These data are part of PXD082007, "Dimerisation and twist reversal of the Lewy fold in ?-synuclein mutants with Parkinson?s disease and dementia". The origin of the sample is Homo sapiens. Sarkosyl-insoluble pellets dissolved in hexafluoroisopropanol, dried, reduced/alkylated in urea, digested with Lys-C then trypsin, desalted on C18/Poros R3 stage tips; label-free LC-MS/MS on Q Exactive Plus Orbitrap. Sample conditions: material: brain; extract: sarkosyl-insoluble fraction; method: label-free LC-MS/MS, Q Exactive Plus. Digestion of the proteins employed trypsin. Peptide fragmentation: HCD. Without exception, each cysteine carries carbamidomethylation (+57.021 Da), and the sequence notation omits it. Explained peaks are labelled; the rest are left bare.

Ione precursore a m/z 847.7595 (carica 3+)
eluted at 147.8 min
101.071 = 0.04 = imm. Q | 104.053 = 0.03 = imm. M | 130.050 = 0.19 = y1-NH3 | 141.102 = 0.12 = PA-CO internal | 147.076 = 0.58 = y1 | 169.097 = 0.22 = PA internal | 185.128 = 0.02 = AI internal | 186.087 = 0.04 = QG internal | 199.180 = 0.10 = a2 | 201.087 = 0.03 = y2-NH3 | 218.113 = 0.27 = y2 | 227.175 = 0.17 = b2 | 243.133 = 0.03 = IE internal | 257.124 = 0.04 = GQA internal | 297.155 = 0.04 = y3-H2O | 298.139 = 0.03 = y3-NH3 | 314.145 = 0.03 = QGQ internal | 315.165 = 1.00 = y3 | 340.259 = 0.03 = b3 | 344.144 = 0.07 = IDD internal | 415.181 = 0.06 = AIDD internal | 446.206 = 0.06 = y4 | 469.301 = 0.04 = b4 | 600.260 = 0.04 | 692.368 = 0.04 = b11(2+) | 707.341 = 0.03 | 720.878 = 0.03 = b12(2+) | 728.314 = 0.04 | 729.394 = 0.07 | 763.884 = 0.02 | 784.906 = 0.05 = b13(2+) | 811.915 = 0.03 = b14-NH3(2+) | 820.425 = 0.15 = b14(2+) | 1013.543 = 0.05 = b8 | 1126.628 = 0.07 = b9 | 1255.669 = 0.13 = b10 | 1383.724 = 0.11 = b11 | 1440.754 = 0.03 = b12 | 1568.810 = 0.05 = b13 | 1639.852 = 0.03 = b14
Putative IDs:
1. LLIEMEQRLEQGQAIDDLMPAQ (high, 99%)
Mods: none
Calculated mass: 2540.2615 Da
Error: -1.9 ppm
Cleavages seen: 14 of 21
Source protein: Creatine kinase B-type (CKB, P12277)
Specificity: one end was not made by the enzyme
Residues the ladder does not order: M5-R8, I15-L18